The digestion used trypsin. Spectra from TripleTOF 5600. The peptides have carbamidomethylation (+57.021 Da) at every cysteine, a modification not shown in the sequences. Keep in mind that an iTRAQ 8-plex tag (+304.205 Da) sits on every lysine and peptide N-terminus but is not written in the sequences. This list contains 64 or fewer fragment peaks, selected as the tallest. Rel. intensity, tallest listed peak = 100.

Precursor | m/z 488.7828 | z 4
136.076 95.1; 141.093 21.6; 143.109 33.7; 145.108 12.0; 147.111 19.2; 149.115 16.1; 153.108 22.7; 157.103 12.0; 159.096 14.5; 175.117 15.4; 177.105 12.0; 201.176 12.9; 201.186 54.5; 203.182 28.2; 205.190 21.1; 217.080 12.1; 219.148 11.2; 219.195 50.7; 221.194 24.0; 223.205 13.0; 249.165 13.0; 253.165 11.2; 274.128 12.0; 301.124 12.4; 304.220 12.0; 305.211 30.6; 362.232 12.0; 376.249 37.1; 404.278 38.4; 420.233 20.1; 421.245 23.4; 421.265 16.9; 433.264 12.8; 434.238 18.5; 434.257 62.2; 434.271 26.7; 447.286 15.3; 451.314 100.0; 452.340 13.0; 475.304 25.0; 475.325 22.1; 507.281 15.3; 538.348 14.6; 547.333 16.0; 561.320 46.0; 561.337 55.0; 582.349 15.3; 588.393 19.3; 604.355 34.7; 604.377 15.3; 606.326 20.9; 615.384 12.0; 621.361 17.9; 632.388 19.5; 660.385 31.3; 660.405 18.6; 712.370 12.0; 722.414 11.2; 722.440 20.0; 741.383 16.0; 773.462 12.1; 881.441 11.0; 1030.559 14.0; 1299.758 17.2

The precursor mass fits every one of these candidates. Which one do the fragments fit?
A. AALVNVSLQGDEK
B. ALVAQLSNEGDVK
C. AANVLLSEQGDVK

Choose C, AANVLLSEQGDVK. b and y ions that find a matching peak: 3 for A, 4 for B and 6 for C.

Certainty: confident, 98%
Peaks accounted for:
  305.211 cleaved tag
  376.249 b(1)
  447.286 b(2)
  451.314 y(1)
  561.337 b(3)
  660.405 b(4)
  722.440 y(4)